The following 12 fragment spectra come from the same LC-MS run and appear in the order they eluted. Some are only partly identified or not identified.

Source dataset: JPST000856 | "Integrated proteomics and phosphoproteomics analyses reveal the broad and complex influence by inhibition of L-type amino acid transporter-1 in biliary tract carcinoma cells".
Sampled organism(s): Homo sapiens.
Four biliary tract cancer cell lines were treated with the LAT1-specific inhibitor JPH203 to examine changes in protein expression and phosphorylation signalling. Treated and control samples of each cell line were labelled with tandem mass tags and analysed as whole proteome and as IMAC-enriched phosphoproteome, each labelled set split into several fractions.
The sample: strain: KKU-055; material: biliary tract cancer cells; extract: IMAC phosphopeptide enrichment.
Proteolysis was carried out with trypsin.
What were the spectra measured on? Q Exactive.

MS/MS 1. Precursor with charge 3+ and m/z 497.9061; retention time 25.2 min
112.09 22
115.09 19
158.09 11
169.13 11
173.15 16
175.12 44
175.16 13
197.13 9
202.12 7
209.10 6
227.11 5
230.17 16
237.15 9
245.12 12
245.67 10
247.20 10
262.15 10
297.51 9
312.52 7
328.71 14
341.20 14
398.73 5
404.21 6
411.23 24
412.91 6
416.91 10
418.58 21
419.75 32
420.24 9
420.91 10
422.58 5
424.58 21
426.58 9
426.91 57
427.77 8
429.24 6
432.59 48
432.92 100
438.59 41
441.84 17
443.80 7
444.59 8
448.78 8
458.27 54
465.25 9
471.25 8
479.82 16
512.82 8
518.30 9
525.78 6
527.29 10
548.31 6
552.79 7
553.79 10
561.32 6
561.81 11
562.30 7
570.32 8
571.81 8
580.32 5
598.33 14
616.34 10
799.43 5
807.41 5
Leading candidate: [TMT6plex]-S[Phospho]RSRAS[Phospho]PVSR
Reliability: about even
Competing matches: [TMT6plex]-SRS[Phospho]RAS[Phospho]PVSR - about even
Marked peaks (first sequence): 112.09 -> Imm-R-NH3, 158.09 -> y1-NH3, 175.12 -> y1, 230.17 -> whole tag, 245.12 -> y2-NH3, 262.15 -> y2, 458.27 -> y4, 465.25 -> precursor-H3PO4^3+, 527.29 -> y5-H3PO4, 598.33 -> y6-H3PO4

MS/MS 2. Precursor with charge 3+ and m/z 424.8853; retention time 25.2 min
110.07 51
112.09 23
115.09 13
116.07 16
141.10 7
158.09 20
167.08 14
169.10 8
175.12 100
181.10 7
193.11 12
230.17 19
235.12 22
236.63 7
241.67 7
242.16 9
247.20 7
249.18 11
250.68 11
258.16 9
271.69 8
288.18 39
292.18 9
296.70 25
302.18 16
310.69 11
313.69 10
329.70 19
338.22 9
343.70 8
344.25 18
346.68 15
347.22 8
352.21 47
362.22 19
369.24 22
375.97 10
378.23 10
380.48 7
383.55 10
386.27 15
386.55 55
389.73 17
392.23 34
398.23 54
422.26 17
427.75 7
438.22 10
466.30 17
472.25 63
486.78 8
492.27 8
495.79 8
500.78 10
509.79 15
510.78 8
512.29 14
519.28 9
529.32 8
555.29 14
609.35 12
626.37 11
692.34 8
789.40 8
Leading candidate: [TMT6plex]-RPHT[Phospho]PAER
Reliability: almost certain
Competing matches: -
Mods: a TMT 6/10/11-plex tag on the N-terminus and phosphorylation on T4; Explained intensity: 43%
Marked peaks: 110.07 -> Imm-H, 112.09 -> Imm-R-NH3, 158.09 -> y1-NH3, 175.12 -> y1, 230.17 -> whole tag, 236.63 -> y4^2+, 242.16 -> b2^2+, 302.18 -> b3-NH3^2+, 310.69 -> b3^2+, 346.68 -> y6-H3PO4^2+, 352.21 -> b4-H3PO4^2+, 386.27 -> b1, 392.23 -> precursor-H3PO4^3+, 466.30 -> b2-NH3, 472.25 -> y4, 500.78 -> b7-H3PO4^2+, 555.29 -> y5-H3PO4, 692.34 -> y6-H3PO4, 789.40 -> y7-H3PO4

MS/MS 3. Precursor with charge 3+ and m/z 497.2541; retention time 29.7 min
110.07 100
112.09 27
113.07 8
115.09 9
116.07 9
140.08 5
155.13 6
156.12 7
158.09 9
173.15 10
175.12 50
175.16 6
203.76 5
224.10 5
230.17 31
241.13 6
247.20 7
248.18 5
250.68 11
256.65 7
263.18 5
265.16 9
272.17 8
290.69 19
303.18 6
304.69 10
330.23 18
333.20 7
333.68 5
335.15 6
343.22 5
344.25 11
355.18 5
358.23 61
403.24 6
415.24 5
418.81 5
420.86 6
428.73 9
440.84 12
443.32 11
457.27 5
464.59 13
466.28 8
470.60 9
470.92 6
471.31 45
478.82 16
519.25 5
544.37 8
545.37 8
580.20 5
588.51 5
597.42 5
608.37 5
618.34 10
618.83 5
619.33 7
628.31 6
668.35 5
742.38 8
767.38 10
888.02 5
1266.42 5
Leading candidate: [TMT6plex]-QLHGES[Phospho]PTRR
Reliability: almost certain
Competing matches: -
Mods: a TMT 6/10/11-plex tag on the N-terminus and phosphorylation on S6; Explained intensity: 54%
Marked peaks: 110.07 -> Imm-H, 112.09 -> Imm-R-NH3, 158.09 -> y1-NH3, 175.12 -> y1, 230.17 -> whole tag, 256.65 -> y4-NH3^2+, 265.16 -> y4^2+, 304.69 -> b3^2+, 330.23 -> a1, 333.20 -> b4^2+, 358.23 -> b1, 415.24 -> y3-NH3, 443.32 -> a2, 464.59 -> precursor-H3PO4^3+, 471.31 -> b2, 608.37 -> b3

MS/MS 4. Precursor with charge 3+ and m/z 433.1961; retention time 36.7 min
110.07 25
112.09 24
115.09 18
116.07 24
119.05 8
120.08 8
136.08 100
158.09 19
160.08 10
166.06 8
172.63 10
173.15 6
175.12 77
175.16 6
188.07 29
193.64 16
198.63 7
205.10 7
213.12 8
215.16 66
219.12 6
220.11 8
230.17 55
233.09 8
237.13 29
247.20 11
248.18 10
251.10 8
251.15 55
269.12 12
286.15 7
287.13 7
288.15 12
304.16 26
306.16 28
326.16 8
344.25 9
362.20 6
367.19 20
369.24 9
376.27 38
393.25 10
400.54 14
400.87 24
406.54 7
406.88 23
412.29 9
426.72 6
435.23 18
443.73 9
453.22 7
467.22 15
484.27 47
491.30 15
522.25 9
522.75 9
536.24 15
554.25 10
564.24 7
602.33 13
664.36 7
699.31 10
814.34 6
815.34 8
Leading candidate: [TMT6plex]-RDYS[Phospho]YER
Reliability: almost certain
Competing matches: -
Mods: a TMT 6/10/11-plex tag on the N-terminus and phosphorylation on S4; Explained intensity: 46%
Marked peaks: 112.09 -> Imm-R-NH3, 136.08 -> Imm-Y, 158.09 -> y1-NH3, 175.12 -> y1, 193.64 -> b1^2+, 230.17 -> whole tag, 251.15 -> b2^2+, 286.15 -> y2-H2O, 287.13 -> y2-NH3, 304.16 -> y2, 367.19 -> b4-H3PO4^2+, 400.54 -> precursor-H3PO4^3+, 467.22 -> y3, 484.27 -> b2-NH3, 536.24 -> y4-H3PO4, 664.36 -> b3, 699.31 -> y5-H3PO4, 814.34 -> b4-NH3

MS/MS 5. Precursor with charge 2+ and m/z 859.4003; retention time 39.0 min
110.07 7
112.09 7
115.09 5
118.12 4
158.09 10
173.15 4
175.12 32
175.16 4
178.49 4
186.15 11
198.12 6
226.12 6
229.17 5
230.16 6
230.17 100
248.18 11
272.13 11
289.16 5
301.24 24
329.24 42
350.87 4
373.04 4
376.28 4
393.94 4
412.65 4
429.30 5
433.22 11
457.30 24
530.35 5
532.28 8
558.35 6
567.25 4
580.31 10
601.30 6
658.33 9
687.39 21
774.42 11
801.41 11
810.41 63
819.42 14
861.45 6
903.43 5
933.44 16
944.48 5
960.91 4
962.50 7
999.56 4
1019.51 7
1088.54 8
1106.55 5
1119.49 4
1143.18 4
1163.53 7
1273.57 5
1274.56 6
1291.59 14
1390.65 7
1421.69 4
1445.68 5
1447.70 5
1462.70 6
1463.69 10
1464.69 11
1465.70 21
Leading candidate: [TMT6plex]-VQTESSTGS[Phospho]VGSNR
Reliability: almost certain
Competing matches: -
Mods: a TMT 6/10/11-plex tag on the N-terminus and phosphorylation on S9; Explained intensity: 66%
Marked peaks: 112.09 -> Imm-R-NH3, 158.09 -> y1-NH3, 175.12 -> y1, 230.17 -> whole tag, 272.13 -> y2-NH3, 289.16 -> y2, 301.24 -> a1, 329.24 -> b1, 429.30 -> a2, 433.22 -> y4, 457.30 -> b2, 530.35 -> a3, 532.28 -> y5, 558.35 -> b3, 601.30 -> y6-H3PO4, 658.33 -> y7-H3PO4, 687.39 -> b4, 774.42 -> b5, 810.41 -> precursor-H3PO4^2+, 861.45 -> b6, 933.44 -> y10-H3PO4, 944.48 -> b7-H2O, 962.50 -> b7, 1019.51 -> b8, 1088.54 -> b9-H3PO4, 1163.53 -> y12-H3PO4, 1291.59 -> y13-H3PO4

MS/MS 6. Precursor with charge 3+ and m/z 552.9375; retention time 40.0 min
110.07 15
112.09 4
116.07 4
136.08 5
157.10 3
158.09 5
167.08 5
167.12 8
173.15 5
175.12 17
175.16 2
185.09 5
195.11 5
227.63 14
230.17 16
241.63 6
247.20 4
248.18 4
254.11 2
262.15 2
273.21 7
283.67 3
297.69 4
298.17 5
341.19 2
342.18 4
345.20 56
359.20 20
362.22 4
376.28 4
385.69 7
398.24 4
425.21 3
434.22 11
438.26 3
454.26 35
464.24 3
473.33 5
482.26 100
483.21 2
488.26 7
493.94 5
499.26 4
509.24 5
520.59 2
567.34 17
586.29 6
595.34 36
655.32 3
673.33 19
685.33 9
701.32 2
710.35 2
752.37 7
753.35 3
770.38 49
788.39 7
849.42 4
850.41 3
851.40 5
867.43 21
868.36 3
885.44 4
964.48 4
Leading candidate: [TMT6plex]-DHLPPPSSAS[Phospho]PSR
Reliability: highly likely
Competing matches: [TMT6plex]-DHLPPPSS[Phospho]ASPSR - less likely
Mods: a TMT 6/10/11-plex tag on the N-terminus and phosphorylation on S10; Explained intensity: 78%
Marked peaks (first sequence): 110.07 -> Imm-H, 112.09 -> Imm-R-NH3, 157.10 -> PS-CO internal, 158.09 -> y1-NH3, 167.08 -> PS-H2O internal, 167.12 -> PP-CO internal, 175.12 -> y1, 185.09 -> PS internal, 195.11 -> PP internal, 230.17 -> whole tag, 241.63 -> b2^2+, 262.15 -> y2, 298.17 -> b3^2+, 341.19 -> y3-H2O, 342.18 -> y3-NH3, 345.20 -> b1, 359.20 -> y3, 385.69 -> y8-H3PO4^2+, 434.22 -> y9-H3PO4^2+, 454.26 -> a2, 464.24 -> b2-H2O, 482.26 -> b2, 483.21 -> y9^2+, 499.26 -> y5-H3PO4, 567.34 -> a3, 586.29 -> y6-H3PO4, 595.34 -> b3, 673.33 -> y7-H3PO4, 770.38 -> y8-H3PO4, 867.43 -> y9-H3PO4, 868.36 -> y8, 964.48 -> y10-H3PO4

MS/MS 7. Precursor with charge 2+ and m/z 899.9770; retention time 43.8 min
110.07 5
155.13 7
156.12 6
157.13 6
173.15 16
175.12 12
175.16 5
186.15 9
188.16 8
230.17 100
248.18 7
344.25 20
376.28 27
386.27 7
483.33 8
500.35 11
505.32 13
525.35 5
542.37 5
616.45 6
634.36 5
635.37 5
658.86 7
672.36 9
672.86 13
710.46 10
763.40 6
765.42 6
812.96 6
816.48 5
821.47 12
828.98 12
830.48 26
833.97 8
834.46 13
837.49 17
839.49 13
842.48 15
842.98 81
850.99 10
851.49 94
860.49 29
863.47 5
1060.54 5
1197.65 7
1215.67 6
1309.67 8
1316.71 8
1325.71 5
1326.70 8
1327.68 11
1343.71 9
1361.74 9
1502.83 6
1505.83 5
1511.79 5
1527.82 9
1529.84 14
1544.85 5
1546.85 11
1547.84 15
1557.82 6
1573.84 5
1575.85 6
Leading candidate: [TMT6plex]-RRVS[Phospho]EVEEEK[TMT6plex]
Reliability: highly likely
Competing matches: -
Mods: a TMT 6/10/11-plex tag on the N-terminus, phosphorylation on S4 and a TMT 6/10/11-plex tag on K10; Explained intensity: 23%
Marked peaks: 230.17 -> whole tag, 376.28 -> y1, 386.27 -> b1, 505.32 -> y2, 525.35 -> b2-NH3, 542.37 -> b2, 634.36 -> y3, 710.46 -> b4-H3PO4, 763.40 -> y4, 850.99 -> precursor-H3PO4^2+, 1060.54 -> y7-H3PO4, 1325.71 -> b9-H3PO4

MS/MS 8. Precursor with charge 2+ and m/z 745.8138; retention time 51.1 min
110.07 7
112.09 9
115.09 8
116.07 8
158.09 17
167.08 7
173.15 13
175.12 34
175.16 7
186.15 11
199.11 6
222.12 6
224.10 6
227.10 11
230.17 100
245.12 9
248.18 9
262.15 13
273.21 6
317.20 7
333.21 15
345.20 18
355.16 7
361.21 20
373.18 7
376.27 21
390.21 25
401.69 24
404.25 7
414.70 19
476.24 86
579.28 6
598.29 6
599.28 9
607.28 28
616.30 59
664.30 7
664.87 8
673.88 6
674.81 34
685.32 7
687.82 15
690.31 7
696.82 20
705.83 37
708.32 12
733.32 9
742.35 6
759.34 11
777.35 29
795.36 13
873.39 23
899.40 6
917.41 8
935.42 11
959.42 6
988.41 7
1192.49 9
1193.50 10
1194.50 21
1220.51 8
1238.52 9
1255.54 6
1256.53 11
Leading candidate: [TMT6plex]-MDMTS[Phospho]PEQSR
Reliability: almost certain
Competing matches: -
Mods: a TMT 6/10/11-plex tag on the N-terminus and phosphorylation on S5; Explained intensity: 55%
Marked peaks: 112.09 -> Imm-R-NH3, 158.09 -> y1-NH3, 175.12 -> y1, 199.11 -> PE-CO internal, 227.10 -> PE internal, 230.17 -> whole tag, 245.12 -> y2-NH3, 262.15 -> y2, 333.21 -> a1, 355.16 -> PEQ internal, 361.21 -> b1, 373.18 -> y3-NH3, 390.21 -> y3, 476.24 -> b2, 579.28 -> a3, 598.29 -> y5-H2O, 599.28 -> y5-NH3, 607.28 -> b3, 616.30 -> y5, 685.32 -> y6-H3PO4, 690.31 -> b4-H2O, 696.82 -> precursor-H3PO4^2+, 708.32 -> b4, 777.35 -> b5-H3PO4, 917.41 -> y8-H3PO4

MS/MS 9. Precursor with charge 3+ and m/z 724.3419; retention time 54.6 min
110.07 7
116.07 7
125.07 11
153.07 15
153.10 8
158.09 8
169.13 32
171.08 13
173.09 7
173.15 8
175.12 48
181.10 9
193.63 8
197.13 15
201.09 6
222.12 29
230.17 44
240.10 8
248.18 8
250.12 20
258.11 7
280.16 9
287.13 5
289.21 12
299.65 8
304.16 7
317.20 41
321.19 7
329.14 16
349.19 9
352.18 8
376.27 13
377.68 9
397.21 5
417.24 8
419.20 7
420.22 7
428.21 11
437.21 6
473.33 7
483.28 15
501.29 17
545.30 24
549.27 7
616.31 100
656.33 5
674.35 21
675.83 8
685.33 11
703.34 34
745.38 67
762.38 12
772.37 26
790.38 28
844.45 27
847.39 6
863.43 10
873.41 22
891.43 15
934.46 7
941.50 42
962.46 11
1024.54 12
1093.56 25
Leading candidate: [TMT6plex]-SPSDSSTAST[Phospho]PVAEQIER
Reliability: highly likely
Competing matches: [TMT6plex]-SPSDSSTAS[Phospho]TPVAEQIER - less likely
Mods: a TMT 6/10/11-plex tag on the N-terminus and phosphorylation on T10; Explained intensity: 73%
Marked peaks (first sequence): 158.09 -> y1-NH3, 169.13 -> PV-CO internal, 173.09 -> TA internal, 175.12 -> y1, 197.13 -> PV internal, 201.09 -> AE internal, 230.17 -> whole tag, 240.10 -> EQ-H2O internal, 258.11 -> EQ internal, 287.13 -> y2-NH3, 289.21 -> a1, 304.16 -> y2, 317.20 -> b1, 329.14 -> AEQ internal, 397.21 -> PVAE internal, 417.24 -> y3, 483.28 -> b3-H2O, 501.29 -> b3, 545.30 -> y4, 616.31 -> b4, 656.33 -> y5-H2O, 674.35 -> y5, 685.33 -> b5-H2O, 703.34 -> b5, 745.38 -> y6, 762.38 -> a6, 772.37 -> b6-H2O, 790.38 -> b6, 844.45 -> y7, 863.43 -> a7, 873.41 -> b7-H2O, 891.43 -> b7, 934.46 -> a8, 941.50 -> y8, 962.46 -> b8, 1024.54 -> y9-H3PO4

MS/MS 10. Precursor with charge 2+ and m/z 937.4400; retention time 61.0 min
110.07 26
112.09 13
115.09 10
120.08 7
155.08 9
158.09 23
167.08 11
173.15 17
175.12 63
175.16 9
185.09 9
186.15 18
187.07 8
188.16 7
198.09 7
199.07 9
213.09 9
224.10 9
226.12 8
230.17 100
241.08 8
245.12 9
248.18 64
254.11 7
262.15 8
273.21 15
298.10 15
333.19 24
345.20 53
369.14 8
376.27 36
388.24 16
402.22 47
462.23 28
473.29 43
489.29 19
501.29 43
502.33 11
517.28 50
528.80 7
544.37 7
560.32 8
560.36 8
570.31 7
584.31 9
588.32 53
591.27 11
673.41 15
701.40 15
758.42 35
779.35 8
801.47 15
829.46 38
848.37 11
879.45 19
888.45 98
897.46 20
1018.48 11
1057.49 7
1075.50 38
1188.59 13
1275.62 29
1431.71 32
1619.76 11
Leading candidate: [TMT6plex]-DGVSLGAVS[Phospho]STEEASR
Reliability: highly likely
Competing matches: -
Mods: a TMT 6/10/11-plex tag on the N-terminus and phosphorylation on S9; Explained intensity: 64%
Marked peaks: 112.09 -> Imm-R-NH3, 158.09 -> y1-NH3, 175.12 -> y1, 230.17 -> whole tag, 245.12 -> y2-NH3, 262.15 -> y2, 333.19 -> y3, 345.20 -> b1, 402.22 -> b2, 462.23 -> y4, 473.29 -> a3, 501.29 -> b3, 560.32 -> a4, 570.31 -> b4-H2O, 588.32 -> b4, 591.27 -> y5, 673.41 -> a5, 701.40 -> b5, 758.42 -> b6, 779.35 -> y7, 801.47 -> a7, 829.46 -> b7, 848.37 -> y8-H3PO4, 888.45 -> precursor-H3PO4^2+, 1018.48 -> y10-H3PO4, 1075.50 -> y11-H3PO4, 1188.59 -> y12-H3PO4, 1275.62 -> y13-H3PO4, 1431.71 -> y15-H3PO4

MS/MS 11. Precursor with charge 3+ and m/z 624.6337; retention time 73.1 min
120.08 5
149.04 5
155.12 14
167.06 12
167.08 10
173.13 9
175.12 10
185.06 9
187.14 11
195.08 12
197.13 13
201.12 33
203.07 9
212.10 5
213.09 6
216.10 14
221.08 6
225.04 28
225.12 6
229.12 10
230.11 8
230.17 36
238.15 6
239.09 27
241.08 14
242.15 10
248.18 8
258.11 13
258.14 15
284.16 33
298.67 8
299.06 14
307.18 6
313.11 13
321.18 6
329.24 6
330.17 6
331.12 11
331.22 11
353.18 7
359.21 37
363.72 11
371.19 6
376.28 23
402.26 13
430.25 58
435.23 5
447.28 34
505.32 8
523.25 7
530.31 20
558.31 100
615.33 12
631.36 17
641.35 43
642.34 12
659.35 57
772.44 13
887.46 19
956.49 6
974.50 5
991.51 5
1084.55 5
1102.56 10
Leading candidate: [TMT6plex]-EAQTLDSQIQETS[Phospho]I
Reliability: more likely than not
Competing matches: [TMT6plex]-EAQTLDSQIQET[Phospho]SI - less likely
Marked peaks (first sequence): 185.06 -> DS-H2O internal, 201.12 -> y2-H3PO4, 203.07 -> DS internal, 212.10 -> QT-H2O internal, 216.10 -> SQ internal, 229.12 -> LD internal, 230.11 -> QT internal, 230.17 -> whole tag, 242.15 -> QI internal, 258.11 -> QE internal, 313.11 -> DSQ-H2O internal, 330.17 -> TLD internal, 331.12 -> DSQ internal, 331.22 -> a1, 353.18 -> IQE-H2O internal, 359.21 -> b1, 371.19 -> IQE internal, 402.26 -> a2, 430.25 -> b2, 530.31 -> a3, 558.31 -> b3, 631.36 -> a4, 641.35 -> b4-H2O, 659.35 -> b4, 772.44 -> b5, 887.46 -> b6, 956.49 -> b7-H2O, 974.50 -> b7, 1084.55 -> b8-H2O, 1102.56 -> b8

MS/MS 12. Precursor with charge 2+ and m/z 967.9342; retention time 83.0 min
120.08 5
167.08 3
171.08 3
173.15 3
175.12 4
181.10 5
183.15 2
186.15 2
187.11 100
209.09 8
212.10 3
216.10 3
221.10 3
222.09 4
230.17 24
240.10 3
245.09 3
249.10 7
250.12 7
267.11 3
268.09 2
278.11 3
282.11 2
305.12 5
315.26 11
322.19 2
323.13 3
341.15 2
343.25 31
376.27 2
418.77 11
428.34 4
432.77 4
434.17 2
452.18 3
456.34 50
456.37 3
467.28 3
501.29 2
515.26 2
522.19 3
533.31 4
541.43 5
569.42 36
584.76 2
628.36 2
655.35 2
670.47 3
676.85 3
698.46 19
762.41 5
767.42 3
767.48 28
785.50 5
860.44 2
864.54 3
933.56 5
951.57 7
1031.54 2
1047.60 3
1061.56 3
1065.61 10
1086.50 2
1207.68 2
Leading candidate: [TMT6plex]-LIIES[Phospho]PSNTS[Phospho]STEPA
Reliability: less likely
Competing matches: [TMT6plex]-LIIES[Phospho]PSNTSS[Phospho]TEPA - less likely; [TMT6plex]-LIIES[Phospho]PSNTSST[Phospho]EPA - less likely; [TMT6plex]-LIIES[Phospho]PSNT[Phospho]SSTEPA - less likely
Marked peaks (first sequence): 187.11 -> y2, 216.10 -> NT internal, 230.17 -> whole tag, 315.26 -> a1, 343.25 -> b1, 428.34 -> a2, 456.34 -> b2, 541.43 -> a3, 569.42 -> b3, 670.47 -> a4, 698.46 -> b4, 767.48 -> b5-H3PO4, 864.54 -> b6-H3PO4, 951.57 -> b7-H3PO4, 1031.54 -> b7-H2O, 1065.61 -> b8-H3PO4